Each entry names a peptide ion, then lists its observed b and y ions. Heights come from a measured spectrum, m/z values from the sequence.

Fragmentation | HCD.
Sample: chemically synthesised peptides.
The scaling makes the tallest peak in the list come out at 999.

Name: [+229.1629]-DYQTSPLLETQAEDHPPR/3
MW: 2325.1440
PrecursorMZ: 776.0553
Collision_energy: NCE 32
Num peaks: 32
175.119 250 y(1)
253.645 83 y(4)++
272.172 125 y(2)
311.159 21 y(5)++
345.197 83 b(1)
369.224 999 y(3)
375.680 21 y(6)++
411.199 62 y(7)++
475.228 42 y(8)++
506.283 833 y(4)
508.260 104 b(2)
525.752 146 y(9)++
590.273 83 y(10)++
621.310 125 y(5)
636.319 250 b(3)
646.815 83 y(11)++
737.367 291 b(4)
750.353 208 y(6)
751.884 104 y(13)++
821.390 395 y(7)
824.399 958 b(5)
949.449 229 y(8)
979.471 104 b(15)++
1034.536 603 b(7)
1050.496 395 y(9)
1147.620 187 b(8)
1179.539 354 y(10)
1276.662 125 b(9)
1292.623 208 y(11)
1377.710 42 b(10)
1405.707 42 y(12)
1502.760 42 y(13)

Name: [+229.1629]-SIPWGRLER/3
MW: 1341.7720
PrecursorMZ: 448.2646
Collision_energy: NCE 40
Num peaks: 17
175.119 470 y(1)
304.162 60 y(2)
315.688 30 y(5)++
317.202 559 b(1)
408.727 20 y(6)++
417.246 130 y(3)
430.286 999 b(2)
457.254 280 y(7)++
463.774 50 b(6)++
513.796 40 y(8)++
527.339 20 b(3)
584.837 40 b(8)++
630.368 30 y(5)
713.418 20 b(4)
770.440 20 b(5)
816.448 20 y(6)
913.500 80 y(7)

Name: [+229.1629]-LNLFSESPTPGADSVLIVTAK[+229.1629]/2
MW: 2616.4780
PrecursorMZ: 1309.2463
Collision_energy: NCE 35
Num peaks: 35
343.254 280 b(1)
376.276 519 y(1)
447.313 360 y(2)
457.297 370 b(2)
548.361 769 y(3)
570.381 519 b(3)
647.429 639 y(4)
700.422 80 y(12)++
717.450 599 b(4)
760.513 310 y(5)
804.482 320 b(5)
842.988 10 y(15)++
873.597 290 y(6)
933.524 809 b(6)
972.665 60 y(7)
1020.556 999 b(7)
1059.698 410 y(8)
1117.609 20 b(8)
1174.724 140 y(9)
1218.657 699 b(9)
1245.762 50 y(10)
1302.783 30 y(11)
1372.731 50 b(11)
1399.836 529 y(12)
1443.768 50 b(12)
1500.883 40 y(13)
1558.795 120 b(13)
1597.936 350 y(14)
1645.827 30 b(14)
1684.968 160 y(15)
1744.896 40 b(15)
1814.011 30 y(16)
1857.980 30 b(16)
1901.043 50 y(17)
1971.064 30 b(17)

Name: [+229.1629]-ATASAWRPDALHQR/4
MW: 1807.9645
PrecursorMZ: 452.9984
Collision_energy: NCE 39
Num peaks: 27
175.119 330 y(1)
220.622 310 y(3)++
277.164 30 y(4)++
301.207 210 b(1)
303.178 350 y(2)
312.682 30 y(5)++
402.255 340 b(2)
418.722 50 y(7)++
440.236 440 y(3)
473.292 230 b(3)
487.274 90 b(7)++
496.773 30 y(8)++
553.320 60 y(4)
560.324 130 b(4)
589.812 130 y(9)++
593.314 999 b(9)++
624.358 120 y(5)
625.331 150 y(10)++
628.833 230 b(10)++
631.361 70 b(5)
668.847 150 y(11)++
685.375 60 b(11)++
704.366 30 y(12)++
739.385 30 y(6)
754.889 30 y(13)++
817.441 10 b(6)
836.437 110 y(7)